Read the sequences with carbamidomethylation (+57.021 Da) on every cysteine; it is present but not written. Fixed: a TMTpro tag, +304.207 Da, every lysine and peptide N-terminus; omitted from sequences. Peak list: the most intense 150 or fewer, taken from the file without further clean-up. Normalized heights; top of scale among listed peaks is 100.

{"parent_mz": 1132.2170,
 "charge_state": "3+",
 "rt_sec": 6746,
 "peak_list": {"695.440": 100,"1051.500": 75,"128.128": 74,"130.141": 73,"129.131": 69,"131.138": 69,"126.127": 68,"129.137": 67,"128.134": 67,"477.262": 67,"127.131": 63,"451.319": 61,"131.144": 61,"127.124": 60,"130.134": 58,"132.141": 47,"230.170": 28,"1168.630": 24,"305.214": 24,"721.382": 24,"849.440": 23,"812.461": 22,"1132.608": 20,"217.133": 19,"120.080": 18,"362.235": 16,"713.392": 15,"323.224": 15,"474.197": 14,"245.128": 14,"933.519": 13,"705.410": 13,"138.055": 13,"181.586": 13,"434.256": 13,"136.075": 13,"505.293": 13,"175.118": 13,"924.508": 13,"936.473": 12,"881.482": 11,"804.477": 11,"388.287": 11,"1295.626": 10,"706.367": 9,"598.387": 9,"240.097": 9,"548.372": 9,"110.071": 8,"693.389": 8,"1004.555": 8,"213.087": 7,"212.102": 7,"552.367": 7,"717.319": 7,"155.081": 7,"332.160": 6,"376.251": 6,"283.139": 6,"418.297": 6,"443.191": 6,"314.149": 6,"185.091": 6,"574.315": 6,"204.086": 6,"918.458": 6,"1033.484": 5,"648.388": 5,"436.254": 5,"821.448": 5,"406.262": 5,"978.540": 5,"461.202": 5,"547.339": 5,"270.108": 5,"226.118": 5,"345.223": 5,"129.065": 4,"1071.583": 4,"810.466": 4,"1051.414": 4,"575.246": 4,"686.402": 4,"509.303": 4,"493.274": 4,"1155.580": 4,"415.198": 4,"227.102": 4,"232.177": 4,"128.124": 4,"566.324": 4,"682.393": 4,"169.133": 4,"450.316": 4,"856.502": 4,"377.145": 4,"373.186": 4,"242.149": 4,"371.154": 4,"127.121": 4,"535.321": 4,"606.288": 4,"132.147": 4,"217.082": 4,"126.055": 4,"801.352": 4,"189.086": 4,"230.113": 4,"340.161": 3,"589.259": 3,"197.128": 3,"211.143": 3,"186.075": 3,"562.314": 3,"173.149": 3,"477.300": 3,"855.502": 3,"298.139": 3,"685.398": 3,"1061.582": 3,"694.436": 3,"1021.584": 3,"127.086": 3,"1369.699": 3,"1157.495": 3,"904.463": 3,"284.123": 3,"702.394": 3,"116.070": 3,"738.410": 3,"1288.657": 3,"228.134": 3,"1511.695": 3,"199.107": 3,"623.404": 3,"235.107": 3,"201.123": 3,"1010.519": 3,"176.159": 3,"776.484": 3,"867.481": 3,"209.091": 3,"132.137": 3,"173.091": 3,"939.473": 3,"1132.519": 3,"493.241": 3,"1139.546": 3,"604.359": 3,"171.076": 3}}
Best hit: GDPFQSDPFSEQQTAATDPFGGDPFK (99%)
PTMs: only the fixed ones; Precursor error: +0.2 ppm; Matched intensity: 73%; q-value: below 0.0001; Protein: Epidermal growth factor receptor substrate 15-like 1 (Eps15l1, Q60902); Position in protein: 637-662; Taxon: Mus musculus; Measured neutral mass: 3393.629 Da; Stretches of unproven order: P8-F9, S10-E11, Q12-D18
Peak identities: 120.08 -> imm F, 126.13 -> tag reporter, 127.12 -> tag reporter, 127.12 -> tag reporter, 127.13 -> tag reporter, 128.12 -> tag reporter, 128.13 -> tag reporter, 128.13 -> tag reporter, 129.13 -> tag reporter, 129.14 -> tag reporter, 130.13 -> tag reporter, 130.14 -> tag reporter, 131.14 -> tag reporter, 131.14 -> tag reporter, 132.14 -> tag reporter, 132.14 -> tag reporter, 132.15 -> tag reporter, 155.08 -> int TA-H2O, 173.09 -> int TA, 185.09 -> int DP-CO, 189.09 -> int SE-CO, 212.10 -> int QT-H2O, 213.09 -> int DP, 217.08 -> int SE, 217.13 -> int PF-CO, 230.11 -> int QT, 235.11 -> int FS, 245.13 -> int PF, 270.11 -> int GDP, 305.21 -> tag ion, 314.15 -> int PFS-H2O, 332.16 -> int PFS, 362.24 -> b1, 373.19 -> int PFQ, 377.15 -> int FGGD, 451.32 -> y1, 461.20 -> int PFSE, 474.20 -> int PFGGD, 477.26 -> b2, 574.32 -> b3, 575.25 -> int PFQSD, 589.26 -> int PFSEQ, 598.39 -> y2, 693.39 -> a4, 695.44 -> y3, 717.32 -> int PFSEQQ, 721.38 -> b4, 810.47 -> y4, 821.45 -> a5, 849.44 -> b5, 867.48 -> y5, 918.46 -> b6-H2O, 924.51 -> y6, 936.47 -> b6, 1033.48 -> b7-H2O, 1051.50 -> b7, 1071.58 -> y7, 1168.63 -> y8, 1295.63 -> b9, 1511.70 -> b11

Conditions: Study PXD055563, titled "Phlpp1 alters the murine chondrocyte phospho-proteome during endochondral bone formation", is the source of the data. The sample under study is from Mus musculus. Recorded for this sample: material: chondrocytes; extract: total protein (unenriched); fraction: 09. Digestion protease: trypsin. Acquisition instrument: Orbitrap Fusion Lumos.